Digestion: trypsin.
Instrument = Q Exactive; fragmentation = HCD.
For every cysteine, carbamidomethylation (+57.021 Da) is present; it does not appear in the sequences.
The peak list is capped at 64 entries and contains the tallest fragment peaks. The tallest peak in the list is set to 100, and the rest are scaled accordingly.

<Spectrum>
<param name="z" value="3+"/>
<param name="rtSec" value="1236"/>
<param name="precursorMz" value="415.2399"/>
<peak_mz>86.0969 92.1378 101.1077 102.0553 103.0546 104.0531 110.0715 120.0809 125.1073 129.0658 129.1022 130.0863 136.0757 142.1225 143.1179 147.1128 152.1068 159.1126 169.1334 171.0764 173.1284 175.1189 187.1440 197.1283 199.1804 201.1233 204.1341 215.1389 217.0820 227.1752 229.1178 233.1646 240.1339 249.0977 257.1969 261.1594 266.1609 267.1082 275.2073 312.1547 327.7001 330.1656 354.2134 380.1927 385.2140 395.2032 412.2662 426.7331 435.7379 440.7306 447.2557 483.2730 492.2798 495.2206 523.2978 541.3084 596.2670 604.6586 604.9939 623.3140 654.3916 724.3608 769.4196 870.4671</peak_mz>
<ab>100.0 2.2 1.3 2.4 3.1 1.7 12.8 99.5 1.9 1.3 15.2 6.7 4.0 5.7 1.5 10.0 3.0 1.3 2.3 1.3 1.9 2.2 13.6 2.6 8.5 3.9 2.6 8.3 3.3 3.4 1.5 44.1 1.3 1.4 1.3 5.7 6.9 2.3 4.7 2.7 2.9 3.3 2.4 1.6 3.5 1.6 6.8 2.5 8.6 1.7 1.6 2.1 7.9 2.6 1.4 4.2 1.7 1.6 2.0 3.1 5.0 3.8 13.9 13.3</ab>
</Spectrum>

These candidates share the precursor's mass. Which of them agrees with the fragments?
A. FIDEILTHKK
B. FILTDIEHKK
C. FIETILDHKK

Option B, FILTDIEHKK. Counting the matched b and y ions gives 5 for A, 12 for B and 5 for C.

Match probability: 0.99
Peak labels: 147.1128 = y1; 275.2073 = y2; 412.2662 = y3; 541.3084 = y4; 654.3916 = y5; 327.7001 = y5^2+; 769.4196 = y6; 385.2140 = y6^2+; 870.4671 = y7; 435.7379 = y7^2+; 492.2798 = y8^2+; 261.1594 = b2; 129.1022 = y1-H2O; 130.0863 = y1-NH3; 257.1969 = y2-H2O; 523.2978 = y4-H2O; 426.7331 = y7-H2O^2+; 483.2730 = y8-H2O^2+; 233.1646 = a2; 187.1440 = LT-CO internal; 197.1283 = LT-H2O internal; 199.1804 = IL-CO internal; 201.1233 = DI-CO internal; 215.1389 = LT internal; 217.0820 = TD internal; 227.1752 = IL internal; 229.1178 = DI internal; 249.0977 = EH-H2O internal; 266.1609 = HK internal; 267.1082 = EH internal; 312.1547 = LTD-H2O internal; 330.1656 = LTD internal; 380.1927 = IEH internal; 395.2032 = EHK internal; 495.2206 = DIEH internal; 86.0969 = Imm-L/I; 101.1077 = Imm-K; 102.0553 = Imm-E; 110.0715 = Imm-H; 120.0809 = Imm-F